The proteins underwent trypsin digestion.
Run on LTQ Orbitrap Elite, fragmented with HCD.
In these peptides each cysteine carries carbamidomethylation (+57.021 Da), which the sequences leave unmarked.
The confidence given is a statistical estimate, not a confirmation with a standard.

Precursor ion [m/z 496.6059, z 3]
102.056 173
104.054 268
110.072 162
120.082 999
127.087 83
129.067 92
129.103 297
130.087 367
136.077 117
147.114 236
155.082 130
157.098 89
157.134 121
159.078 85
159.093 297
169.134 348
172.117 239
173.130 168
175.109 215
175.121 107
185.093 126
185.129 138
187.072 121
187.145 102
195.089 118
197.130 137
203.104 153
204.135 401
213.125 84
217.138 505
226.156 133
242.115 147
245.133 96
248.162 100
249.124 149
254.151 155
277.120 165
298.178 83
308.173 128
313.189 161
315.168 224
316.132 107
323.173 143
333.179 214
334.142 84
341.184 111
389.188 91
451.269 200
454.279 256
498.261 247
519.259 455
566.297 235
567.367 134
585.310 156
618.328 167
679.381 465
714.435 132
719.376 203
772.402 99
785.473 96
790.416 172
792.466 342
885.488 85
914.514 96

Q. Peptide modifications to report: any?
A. No, nothing to report.

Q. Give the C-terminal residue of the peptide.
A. That is lysine (K).

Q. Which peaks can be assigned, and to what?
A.
  217.14 a_2
  519.26 y_4
  204.14 y_2
  130.09 y_1-NH3
  129.10 y_1-H2O
  159.09 imm(W)
  104.05 imm(M)
  147.11 y_1
  315.17 y_3-H2O
  333.18 y_3
  719.38 y_6
  102.06 imm(E)
  790.42 y_7
  618.33 y_5
  585.31 b_6
  254.15 internal GPV
  242.12 internal SGP
  341.18 internal SGPV
  772.40 y_7-H2O
  245.13 b_2
  389.19 b_4
  885.49 y_8-H2O

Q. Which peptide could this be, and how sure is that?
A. MLSGPVLATVWEGK [firm]